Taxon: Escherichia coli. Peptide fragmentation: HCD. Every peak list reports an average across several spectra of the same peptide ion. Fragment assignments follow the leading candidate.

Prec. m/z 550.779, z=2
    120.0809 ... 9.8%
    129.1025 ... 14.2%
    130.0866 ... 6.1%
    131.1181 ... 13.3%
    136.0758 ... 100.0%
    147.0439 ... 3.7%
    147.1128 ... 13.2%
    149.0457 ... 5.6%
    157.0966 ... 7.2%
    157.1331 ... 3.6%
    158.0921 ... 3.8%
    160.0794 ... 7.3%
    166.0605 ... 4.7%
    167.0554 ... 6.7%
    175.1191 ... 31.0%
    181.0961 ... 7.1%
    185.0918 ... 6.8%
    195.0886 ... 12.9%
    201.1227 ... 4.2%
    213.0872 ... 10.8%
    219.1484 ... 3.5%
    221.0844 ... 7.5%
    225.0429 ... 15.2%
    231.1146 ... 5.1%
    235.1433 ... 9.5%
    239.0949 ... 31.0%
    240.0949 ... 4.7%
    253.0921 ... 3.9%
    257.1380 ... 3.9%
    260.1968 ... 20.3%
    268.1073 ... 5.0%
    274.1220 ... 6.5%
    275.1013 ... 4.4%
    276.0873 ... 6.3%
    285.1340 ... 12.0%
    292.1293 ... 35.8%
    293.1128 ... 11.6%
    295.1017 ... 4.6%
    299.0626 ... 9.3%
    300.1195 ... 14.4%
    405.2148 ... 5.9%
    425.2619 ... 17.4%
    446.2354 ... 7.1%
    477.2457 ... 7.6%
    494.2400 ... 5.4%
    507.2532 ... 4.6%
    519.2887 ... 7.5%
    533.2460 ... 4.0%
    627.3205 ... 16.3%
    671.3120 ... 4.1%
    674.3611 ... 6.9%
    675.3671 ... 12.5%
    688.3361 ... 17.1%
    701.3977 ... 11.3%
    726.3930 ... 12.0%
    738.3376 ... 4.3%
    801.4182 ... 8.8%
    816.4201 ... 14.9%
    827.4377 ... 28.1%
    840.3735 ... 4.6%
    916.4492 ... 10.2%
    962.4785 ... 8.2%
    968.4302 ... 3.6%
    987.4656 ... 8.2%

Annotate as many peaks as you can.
[(158.09, "y1-NH3+"), (175.12, "y1+"), (274.12, "b2+"), (405.21, "y7-H2O++"), (425.26, "y3+"), (494.24, "y8++"), (627.32, "y5+"), (726.39, "y6+"), (827.44, "y7+"), (987.47, "y8+")]

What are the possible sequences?
IC[Carbamidomethyl]TVSDHIR
Probability: 0.99

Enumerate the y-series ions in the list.
y1, y3, y5, y6, y7 and y8.

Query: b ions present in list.
b2.

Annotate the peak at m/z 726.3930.
The peak at m/z 726.3930 is y6+: the last 6 residues (VSDHIR), charge 1+.

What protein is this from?
Purine nucleoside phosphorylase DeoD-type (deoD, P0ABP8), residues 200 to 208.